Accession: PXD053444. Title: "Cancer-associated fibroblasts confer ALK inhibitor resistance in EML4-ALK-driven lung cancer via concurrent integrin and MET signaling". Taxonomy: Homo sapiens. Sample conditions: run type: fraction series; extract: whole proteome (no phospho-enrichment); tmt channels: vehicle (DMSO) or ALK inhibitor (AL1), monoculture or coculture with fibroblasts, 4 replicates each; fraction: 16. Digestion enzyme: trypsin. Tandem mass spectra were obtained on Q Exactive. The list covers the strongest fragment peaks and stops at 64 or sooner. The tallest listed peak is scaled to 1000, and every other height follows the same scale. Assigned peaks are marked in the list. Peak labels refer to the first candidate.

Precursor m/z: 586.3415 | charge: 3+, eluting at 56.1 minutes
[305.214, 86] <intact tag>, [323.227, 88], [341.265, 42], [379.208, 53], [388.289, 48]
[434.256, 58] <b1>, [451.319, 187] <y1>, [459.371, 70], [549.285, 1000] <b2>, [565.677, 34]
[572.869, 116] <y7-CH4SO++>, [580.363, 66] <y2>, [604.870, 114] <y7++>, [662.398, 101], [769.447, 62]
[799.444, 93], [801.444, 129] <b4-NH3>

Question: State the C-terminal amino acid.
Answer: The residue is lysine (K).

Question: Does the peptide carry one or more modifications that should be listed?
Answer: Yes, it bears a TMTpro tag on the N-terminus, oxidation on M7 and a TMTpro tag on K9.

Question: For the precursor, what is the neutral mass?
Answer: Neutral mass: 1756.003 Da; formula: (m/z − 1.00728) × 3.

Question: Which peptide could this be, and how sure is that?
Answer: [TMTpro]-EDLRVLM[Oxidation]EK[TMTpro] - confident, 98%

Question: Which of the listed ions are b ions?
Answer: b1 and b2.